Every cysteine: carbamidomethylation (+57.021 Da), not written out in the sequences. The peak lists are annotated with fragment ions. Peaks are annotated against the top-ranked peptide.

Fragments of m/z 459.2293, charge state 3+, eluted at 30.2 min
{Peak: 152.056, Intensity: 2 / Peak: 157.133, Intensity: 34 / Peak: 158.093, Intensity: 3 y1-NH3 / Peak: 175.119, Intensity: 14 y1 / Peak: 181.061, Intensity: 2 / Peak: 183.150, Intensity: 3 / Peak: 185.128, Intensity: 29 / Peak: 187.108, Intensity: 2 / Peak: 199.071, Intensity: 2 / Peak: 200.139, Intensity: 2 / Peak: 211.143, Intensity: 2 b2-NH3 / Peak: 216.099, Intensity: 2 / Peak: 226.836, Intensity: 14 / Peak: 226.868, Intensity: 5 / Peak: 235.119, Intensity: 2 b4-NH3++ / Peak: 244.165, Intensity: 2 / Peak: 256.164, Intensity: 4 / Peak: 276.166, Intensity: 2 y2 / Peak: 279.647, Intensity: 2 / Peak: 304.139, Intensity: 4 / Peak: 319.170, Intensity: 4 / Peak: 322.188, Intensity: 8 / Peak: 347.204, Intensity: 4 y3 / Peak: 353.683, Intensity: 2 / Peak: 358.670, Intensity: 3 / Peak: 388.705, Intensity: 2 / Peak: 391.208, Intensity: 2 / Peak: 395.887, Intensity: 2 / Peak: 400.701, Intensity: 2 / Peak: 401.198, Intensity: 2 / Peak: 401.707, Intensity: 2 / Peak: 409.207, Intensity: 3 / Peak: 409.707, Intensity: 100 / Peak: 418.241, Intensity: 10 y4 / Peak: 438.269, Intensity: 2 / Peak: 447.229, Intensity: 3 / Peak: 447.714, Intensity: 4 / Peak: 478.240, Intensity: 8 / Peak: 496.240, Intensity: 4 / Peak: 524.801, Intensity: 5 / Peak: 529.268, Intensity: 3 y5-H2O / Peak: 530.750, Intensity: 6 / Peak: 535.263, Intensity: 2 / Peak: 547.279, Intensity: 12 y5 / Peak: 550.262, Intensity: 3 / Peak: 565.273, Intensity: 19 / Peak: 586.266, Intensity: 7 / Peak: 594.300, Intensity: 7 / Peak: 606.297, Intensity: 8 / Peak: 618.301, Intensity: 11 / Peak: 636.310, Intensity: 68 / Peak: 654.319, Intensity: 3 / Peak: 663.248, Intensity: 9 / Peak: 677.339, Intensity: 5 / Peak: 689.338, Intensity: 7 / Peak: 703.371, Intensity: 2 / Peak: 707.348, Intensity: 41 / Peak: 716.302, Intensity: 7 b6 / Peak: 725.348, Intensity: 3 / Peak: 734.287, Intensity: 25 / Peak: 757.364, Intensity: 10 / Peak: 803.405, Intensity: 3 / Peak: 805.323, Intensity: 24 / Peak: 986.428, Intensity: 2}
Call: VKEEDDIEAATR
Match confidence: 0.90
PTMs: none
Molecular formula: C56H94N16O24
Calculated mass: 1374.6627 Da
Precursor mass error: +2.5 ppm
Matched intensity: 10%
Bonds covered: 6 of 11
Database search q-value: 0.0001
Measured neutral mass: 1374.666 Da

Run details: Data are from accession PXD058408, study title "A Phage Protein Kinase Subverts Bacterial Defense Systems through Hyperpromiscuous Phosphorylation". The analysed material came from Escherichia coli. Conditions of this sample: material: cells. Proteins were digested with trypsin. Fragmentation type: HCD.